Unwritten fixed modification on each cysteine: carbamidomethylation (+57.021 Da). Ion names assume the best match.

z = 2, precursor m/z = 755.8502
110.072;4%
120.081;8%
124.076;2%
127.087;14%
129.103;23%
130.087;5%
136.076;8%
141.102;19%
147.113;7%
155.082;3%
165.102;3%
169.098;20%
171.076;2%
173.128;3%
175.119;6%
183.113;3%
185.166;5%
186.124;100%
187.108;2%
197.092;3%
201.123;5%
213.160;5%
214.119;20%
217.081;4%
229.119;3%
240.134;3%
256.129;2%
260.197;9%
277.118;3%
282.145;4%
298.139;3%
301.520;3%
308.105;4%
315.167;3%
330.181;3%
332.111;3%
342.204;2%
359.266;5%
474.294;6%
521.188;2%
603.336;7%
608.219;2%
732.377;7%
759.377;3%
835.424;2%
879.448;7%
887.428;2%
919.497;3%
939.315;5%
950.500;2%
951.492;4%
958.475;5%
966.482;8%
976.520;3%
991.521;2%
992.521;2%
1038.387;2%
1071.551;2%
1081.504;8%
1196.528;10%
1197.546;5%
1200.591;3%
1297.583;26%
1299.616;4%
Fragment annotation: y1 +K 147.113, y2 +L 260.197, y3 +V 359.266, y4 +D 474.294, y5 +E 603.336, y6 +E 732.377, y7 +F 879.448, y8 +S 966.482, y9 +D 1081.504, y10 +D 1196.528, y11 +T 1297.583, b2 +NV 214.119, b3 +T 315.167, y1-H2O 129.103, y1-NH3 130.087, b2-NH3 197.092, b3-NH3 298.139, a2 186.124, int. VT-CO 173.128, int. VT-H2O 183.113, int. VT 201.123, int. TD 217.081, int. FE 277.118, int. TDD 332.111, int. FEED 521.188, imm F 120.081
Suggested sequence: NVTDDSFEEDVLK, 0.99
Modifications: none; Molecular formula: C64H99N15O27; Calculated monoisotopic mass: 1509.6835 Da; Share of listed intensity explained: 63%; Bond coverage: 11 of 12; Protein: Thioredoxin (trxA, A0ABY6I993); Protein positions: 7-19; Species: Streptomyces peucetius; Observed mass: 1509.686 Da; Order taken from the database: N1-V2
Likely interfering peptide: LVVELAQNAADAAAR (2+), giving y1 175.119, b2 213.160, y8 759.377, y9 887.428, y10 958.475, y11 1071.551, y12 1200.591

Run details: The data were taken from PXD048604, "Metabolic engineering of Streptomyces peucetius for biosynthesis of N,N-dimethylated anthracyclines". Organism(s): Streptomyces peucetius subsp. caesius. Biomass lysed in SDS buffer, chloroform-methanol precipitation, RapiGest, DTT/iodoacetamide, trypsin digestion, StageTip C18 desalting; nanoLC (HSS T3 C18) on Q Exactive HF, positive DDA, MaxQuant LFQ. The digestion used trypsin. The instrument was Q Exactive HF, and the fragmentation method was HCD.